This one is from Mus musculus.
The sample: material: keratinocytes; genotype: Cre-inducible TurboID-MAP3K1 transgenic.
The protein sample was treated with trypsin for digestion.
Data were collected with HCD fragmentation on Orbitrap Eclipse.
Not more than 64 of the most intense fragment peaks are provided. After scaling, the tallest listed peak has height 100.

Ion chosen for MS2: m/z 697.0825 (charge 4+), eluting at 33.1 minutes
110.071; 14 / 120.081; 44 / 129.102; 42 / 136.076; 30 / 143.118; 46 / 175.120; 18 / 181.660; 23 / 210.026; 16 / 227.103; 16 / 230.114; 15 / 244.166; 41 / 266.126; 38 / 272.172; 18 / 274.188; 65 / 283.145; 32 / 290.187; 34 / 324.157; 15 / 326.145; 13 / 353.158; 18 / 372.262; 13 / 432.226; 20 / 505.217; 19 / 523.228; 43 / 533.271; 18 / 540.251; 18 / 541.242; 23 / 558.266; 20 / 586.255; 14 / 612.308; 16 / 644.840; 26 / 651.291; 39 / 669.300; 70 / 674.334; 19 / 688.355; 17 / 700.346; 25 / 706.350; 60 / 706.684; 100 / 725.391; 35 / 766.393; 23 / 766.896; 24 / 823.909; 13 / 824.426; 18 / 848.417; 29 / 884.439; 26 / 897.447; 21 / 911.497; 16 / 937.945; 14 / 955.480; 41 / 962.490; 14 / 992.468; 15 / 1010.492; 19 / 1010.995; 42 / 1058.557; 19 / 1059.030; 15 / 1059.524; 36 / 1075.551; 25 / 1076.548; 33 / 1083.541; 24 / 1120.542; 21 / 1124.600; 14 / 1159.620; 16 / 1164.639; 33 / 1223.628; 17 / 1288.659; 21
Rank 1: (cam)-AHSSTQPPEFDSGVETFSVHTDKPK (toss-up, 45%) or AH(cam)SSTQPPEFDSGVETFSVHTDKPK (long shot, 30%)
Neutral mass: 2784.301 Da
Matched peaks (first sequence):
imm(H): 110.071
imm(F): 120.081
y1-H2O: 129.102
y2: 244.166
b2: 266.126
PPE internal: 324.157
b6-H2O^2+: 326.145
b3: 353.158
y3: 372.262
b5-H2O: 523.228
b5: 541.242
PPEFD internal: 586.255
y11^2+: 644.840
b6-H2O: 651.291
b6: 669.300
y19^3+: 706.350
y19^3+ isotope: 706.684
y6: 725.391
y14^2+: 766.393
y14^2+ isotope: 766.896
y15^2+: 823.909
y16^2+: 897.447
y8: 911.497
y18^2+: 1010.492
y18^2+ isotope: 1010.995
y9: 1058.557
y19^2+: 1059.030
y19^2+ isotope: 1059.524
y10: 1159.620
y11: 1288.659